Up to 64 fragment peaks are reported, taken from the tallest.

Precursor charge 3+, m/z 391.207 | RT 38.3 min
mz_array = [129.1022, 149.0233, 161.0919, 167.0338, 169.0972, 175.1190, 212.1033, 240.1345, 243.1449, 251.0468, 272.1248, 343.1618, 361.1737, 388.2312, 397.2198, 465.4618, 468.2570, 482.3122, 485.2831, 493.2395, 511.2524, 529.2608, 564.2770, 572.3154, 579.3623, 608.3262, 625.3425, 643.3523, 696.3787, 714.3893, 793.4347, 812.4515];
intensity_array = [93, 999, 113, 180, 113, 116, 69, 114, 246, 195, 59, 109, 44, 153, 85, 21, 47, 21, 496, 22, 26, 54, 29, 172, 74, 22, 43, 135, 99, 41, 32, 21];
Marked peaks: 161.0919: a2, 169.0972: int(AP), 175.1190: y1, 212.1033: int(PN), 240.1345: int(APA), 243.1449: y4^2, 272.1248: b3-18, 343.1618: b4-18, 361.1737: b4, 388.2312: y3, 397.2198: y8-18^2, 468.2570: y4-17, 485.2831: y4, 511.2524: b6-18, 529.2608: b6, 572.3154: y5, 625.3425: y6-18, 643.3523: y6, 696.3787: y7-18, 714.3893: y7, 793.4347: y8-18
Best match: TSTAPAASPNVR
Estimated probability: 0.99
Alternative assignments: none in contention
Mods: none; Elemental formula: C48H82N16O18; Calculated mass: 1170.5993 Da; Intensity explained: 59%; Bond coverage: 7 of 11; Taxon: Homo sapiens; Order not fixed by the main ion series: T1-A4, N10-V11

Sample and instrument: Taxon: Homo sapiens. Conditions of this sample: strain: MDA-MB-231; material: cell lysate; extract: RNA pull-down with biotinylated antisense probe, on-bead tryptic digest. The peptides come from proteins digested with trypsin. Instrument: Orbitrap Exploris 480 (fragmentation by HCD).